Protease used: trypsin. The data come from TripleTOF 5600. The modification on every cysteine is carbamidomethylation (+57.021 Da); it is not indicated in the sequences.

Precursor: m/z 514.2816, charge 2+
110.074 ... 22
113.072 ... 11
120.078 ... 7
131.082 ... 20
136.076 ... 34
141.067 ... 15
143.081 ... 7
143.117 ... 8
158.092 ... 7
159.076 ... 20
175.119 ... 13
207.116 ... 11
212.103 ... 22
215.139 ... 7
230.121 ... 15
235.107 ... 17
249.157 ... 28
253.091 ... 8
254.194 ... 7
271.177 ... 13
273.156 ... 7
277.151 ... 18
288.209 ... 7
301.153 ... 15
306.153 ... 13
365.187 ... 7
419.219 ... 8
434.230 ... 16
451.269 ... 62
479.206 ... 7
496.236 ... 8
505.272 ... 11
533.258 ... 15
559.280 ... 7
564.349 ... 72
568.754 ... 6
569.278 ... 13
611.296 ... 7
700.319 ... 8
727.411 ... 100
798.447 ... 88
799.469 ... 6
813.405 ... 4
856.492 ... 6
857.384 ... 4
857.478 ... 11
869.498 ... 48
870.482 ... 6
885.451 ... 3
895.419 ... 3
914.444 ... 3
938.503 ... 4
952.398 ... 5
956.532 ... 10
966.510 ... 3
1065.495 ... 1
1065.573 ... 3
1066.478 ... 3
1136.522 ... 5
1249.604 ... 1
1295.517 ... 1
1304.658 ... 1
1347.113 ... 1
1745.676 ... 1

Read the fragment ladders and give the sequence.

Charge 2+ and m/z 514.2816 put the neutral mass of the precursor at 1026.549 Da.

From a start of water plus a proton (19.018), the y ions read from the C-terminal end:
y1 175.119: +156.101 = R
y2 288.209: +113.090 = L/I
y3 451.269: +163.060 = Y
y4 564.349: +113.080 = L/I
y5 727.411: +163.062 = Y
y6 798.447: +71.036 = A
y7 869.498: +71.051 = A
y8 956.532: +87.034 = S
Step from the final y ion to the whole peptide (MH+): 71.02 = A

The b-ion series, read from the N-terminus, with a start of 1.007 (one proton):
b2 159.076: +158.069 = a gap, perhaps A + S, or G + T
b4 301.153: +142.077 = a gap consistent with A + A

Sequence matched: ASAAYIYIR (theoretical mass 1026.550 Da). The steps do not tell L from I, so the letters chosen there are not shown by the ladders.

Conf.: 0.99
Peak assignments:
131.08 → a2
136.08 → imm Y
141.07 → b2-H2O
143.08 → internal-AA
158.09 → y1-NH3
159.08 → b2
175.12 → y1
212.10 → b3-H2O
235.11 → internal-AY
271.18 → y2-NH3
273.16 → a4
288.21 → y2
301.15 → b4
451.27 → y3
505.27 → parent-H2O(2+)
559.28 → b6-H2O
564.35 → y4
727.41 → y5
798.45 → y6
869.50 → y7
938.50 → y8-H2O
956.53 → y8